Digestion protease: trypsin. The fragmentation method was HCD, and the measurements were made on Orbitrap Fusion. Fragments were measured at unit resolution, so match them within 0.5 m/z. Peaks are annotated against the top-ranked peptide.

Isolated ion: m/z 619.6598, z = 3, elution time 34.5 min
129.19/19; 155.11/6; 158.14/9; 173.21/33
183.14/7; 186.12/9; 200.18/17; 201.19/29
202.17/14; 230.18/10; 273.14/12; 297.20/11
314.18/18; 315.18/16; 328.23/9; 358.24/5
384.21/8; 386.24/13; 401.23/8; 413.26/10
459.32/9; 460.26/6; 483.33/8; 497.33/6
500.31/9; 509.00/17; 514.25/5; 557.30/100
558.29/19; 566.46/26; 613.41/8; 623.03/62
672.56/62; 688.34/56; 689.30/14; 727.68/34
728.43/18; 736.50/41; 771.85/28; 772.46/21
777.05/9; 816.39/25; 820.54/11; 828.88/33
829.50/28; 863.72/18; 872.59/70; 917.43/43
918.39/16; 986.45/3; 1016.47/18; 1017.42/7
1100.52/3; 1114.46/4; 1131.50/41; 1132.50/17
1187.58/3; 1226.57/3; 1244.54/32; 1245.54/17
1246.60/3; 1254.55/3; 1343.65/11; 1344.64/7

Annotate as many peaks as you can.
y5	557.30
y6 +M	688.34
y7 +K	816.39
y8 +T	917.43
y8(2+)	459.32
y9 +V	1016.47
y9(2+)	509.00
y10 +D	1131.50
y10(2+)	566.46
y11 +I	1244.54
y11(2+)	623.03
y12 +V	1343.65
y12(2+)	672.56
y13(2+) +Q	736.50
y14(2+) +A	771.85
y15(2+) +N	828.88
y16(2+) +S	872.59
b2 +LS	201.19
b4 +NA	386.24
b5 +Q	514.25
b6 +V	613.41
y3-H2O	328.23
y10-NH3	1114.46
y11-H2O	1226.57
b2-H2O	183.14
b3-H2O	297.20
b5-NH3	497.33
a2	173.21
a4	358.24
y1-NH3 or b3(2+)	158.14
y5+i	558.29
y6+i	689.30
y8+i	918.39
y9+i	1017.42
y10+i	1132.50
y11+i	1245.54
y12+i	1344.64

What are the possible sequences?
LSNAQVIDVTKMPNNGR - very high, 99%